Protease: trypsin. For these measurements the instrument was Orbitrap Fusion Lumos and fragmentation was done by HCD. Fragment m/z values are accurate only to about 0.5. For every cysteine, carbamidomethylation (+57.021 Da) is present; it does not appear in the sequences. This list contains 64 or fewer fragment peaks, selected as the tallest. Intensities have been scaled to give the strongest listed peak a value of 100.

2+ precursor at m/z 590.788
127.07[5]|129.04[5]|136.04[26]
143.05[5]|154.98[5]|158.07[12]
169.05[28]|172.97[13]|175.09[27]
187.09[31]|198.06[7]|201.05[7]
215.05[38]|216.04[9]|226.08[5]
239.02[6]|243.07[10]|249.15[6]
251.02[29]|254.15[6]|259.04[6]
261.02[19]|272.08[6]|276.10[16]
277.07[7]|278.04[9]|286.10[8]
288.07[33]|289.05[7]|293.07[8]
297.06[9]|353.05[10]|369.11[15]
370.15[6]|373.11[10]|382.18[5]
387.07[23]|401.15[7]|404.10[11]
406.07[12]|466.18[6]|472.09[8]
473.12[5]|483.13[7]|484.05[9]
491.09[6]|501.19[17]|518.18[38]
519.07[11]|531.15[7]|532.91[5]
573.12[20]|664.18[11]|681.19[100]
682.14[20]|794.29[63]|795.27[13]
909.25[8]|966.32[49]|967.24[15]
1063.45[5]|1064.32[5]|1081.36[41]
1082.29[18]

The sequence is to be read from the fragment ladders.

Charge 2+ and m/z 590.788 put the neutral mass of the precursor at 1179.561 Da.

y ladder (C-terminus first), start = water + proton (19.018):
y1 175.09: +156.07 = R
y2 276.10: +101.01 = T
y3 404.10: +128.00 = K/Q
y4 518.18: +114.08 = N
y5 681.19: +163.01 = Y
y6 794.29: +113.10 = L/I
y7 909.25: +114.96 = D
y8 966.32: +57.07 = G
y9 1081.36: +115.04 = D
From the last y ion to the whole peptide (MH+): 99.21 = V

b-ion series, N-terminus onward, starting at 1.007 (a proton):
b2 215.05: +214.04 = a gap, perhaps D + V, or L/I + T
b3 272.08: +57.03 = G
b4 387.07: +114.99 = D

It matches VDGDIYNQTR, which is 1179.552 Da by calculation. The steps do not tell L from I or K from Q, so the letters chosen there are not shown by the ladders.

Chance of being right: 99%
Fragment annotation: 136.04 immonium Y | 158.07 y1-17 | 175.09 y1 | 187.09 a2 | 215.05 b2 | 254.15 b3-18 | 259.04 y2-17 | 272.08 b3 | 276.10 y2 | 369.11 b4-18 | 387.07 b4 | 404.10 y3 | 472.09 a5 | 501.19 y4-17 | 518.18 y4 | 519.07 y4+i | 664.18 y5-17 | 681.19 y5 | 682.14 y5+i | 794.29 y6 | 795.27 y6+i | 909.25 y7 | 966.32 y8 | 967.24 y8+i | 1063.45 y9-18 | 1081.36 y9 | 1082.29 y9+i